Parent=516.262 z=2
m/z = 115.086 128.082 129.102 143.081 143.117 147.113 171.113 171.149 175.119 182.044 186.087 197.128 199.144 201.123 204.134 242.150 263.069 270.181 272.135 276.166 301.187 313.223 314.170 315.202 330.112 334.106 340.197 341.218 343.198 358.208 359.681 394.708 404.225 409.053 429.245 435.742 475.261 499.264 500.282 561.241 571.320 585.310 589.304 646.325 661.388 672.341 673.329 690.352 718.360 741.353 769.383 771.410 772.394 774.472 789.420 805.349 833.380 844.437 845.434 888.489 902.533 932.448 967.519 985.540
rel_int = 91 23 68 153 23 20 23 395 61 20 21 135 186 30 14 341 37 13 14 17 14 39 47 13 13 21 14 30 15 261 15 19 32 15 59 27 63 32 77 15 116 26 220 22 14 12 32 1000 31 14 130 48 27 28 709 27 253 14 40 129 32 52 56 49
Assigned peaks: [(147.11, "y(1)"), (204.13, "y(2)"), (358.21, "y(4)"), (429.25, "y(5)"), (500.28, "y(6)"), (571.32, "y(7)"), (718.36, "y(8)"), (359.68, "y(8)^2"), (833.38, "y(9)"), (932.45, "y(10)"), (199.14, "b(2)"), (314.17, "b(3)"), (129.10, "y(1)-H2O"), (340.20, "y(4)-H2O"), (769.38, "y(9)-CH4SO"), (171.15, "a(2)"), (334.11, "internal DM[Oxidation]A")]
Interpretation: VVDM[Oxidation]AAAPGGK
Confidence: 99%
Theoretical neutral mass: 1030.5117 Da
Backbone bonds with an ion: 9 of 10
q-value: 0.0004
Precursor neutral mass: 1030.509 Da
Order taken from the database: P8-G9

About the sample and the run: The sample was taken from Nicotiana benthamiana. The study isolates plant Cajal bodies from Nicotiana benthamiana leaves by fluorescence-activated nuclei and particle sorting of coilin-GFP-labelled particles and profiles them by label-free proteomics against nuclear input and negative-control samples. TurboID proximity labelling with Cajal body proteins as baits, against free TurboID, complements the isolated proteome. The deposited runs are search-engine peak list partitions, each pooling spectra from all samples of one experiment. Sample conditions: material: leaf nuclear fractions and isolated Cajal bodies; extract: fluorescence-activated sorted nuclei and particles, crosslink reversed; method: label-free, Orbitrap Exploris 480, top20 HCD; pooled peak list. Enzymatic digestion was performed using trypsin. The peak lists were processed by MaxQuant, which moves fragments of known charge to their 1+ m/z.